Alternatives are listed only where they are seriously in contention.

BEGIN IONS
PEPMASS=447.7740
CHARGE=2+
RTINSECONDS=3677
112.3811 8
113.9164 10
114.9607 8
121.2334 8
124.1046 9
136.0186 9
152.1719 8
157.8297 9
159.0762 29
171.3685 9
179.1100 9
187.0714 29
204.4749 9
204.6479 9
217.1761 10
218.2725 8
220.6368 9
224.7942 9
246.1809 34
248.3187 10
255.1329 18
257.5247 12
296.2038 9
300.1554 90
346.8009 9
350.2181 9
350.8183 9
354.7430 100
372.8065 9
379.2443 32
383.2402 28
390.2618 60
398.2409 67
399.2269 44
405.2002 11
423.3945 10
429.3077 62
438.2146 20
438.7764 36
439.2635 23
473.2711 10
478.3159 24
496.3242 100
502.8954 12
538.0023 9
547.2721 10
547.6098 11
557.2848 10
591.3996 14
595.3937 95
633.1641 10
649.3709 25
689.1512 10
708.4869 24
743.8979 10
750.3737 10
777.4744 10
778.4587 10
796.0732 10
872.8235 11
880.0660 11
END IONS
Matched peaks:
m/z 246.1809: y2 +KV
m/z 383.2402: y3 +H
m/z 496.3242: y4 +L
m/z 595.3937: y5 +V
m/z 708.4869: y6 +L
m/z 354.7430: y6^2+
m/z 390.2618: y7^2+ +A
m/z 187.0714: b2 +DA
m/z 300.1554: b3 +L
m/z 399.2269: b4 +V
m/z 649.3709: b6 +LH
m/z 777.4744: b7 +K
m/z 478.3159: y4-H2O
m/z 159.0762: a2
m/z 438.7764: precursor-H2O^2+
m/z 439.2635: precursor-NH3^2+
m/z 350.2181: int VLH
m/z 379.2443: int LHK
Putative peptide: DALVLHKV
Probability correct: 99%
Next best: none in contention
Modifications: none | Elemental formula: C41H71N11O11 | Cleavages seen: 7 of 7 | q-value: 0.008 | Organism: Homo sapiens | Order not shown by the fragments: none

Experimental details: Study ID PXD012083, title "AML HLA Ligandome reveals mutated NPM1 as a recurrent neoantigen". Species sampled: Homo sapiens. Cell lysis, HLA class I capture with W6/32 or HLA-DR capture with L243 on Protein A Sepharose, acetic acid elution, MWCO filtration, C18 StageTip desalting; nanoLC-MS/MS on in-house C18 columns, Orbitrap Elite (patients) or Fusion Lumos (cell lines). Conditions of this sample: material: peripheral blood mononuclear cells; clinical group: acute myeloid leukemia; extract: HLA-bound peptides (immunoprecipitation). The analysis was done without digesting the sample with a protease. For these spectra the fragmentation method was CID.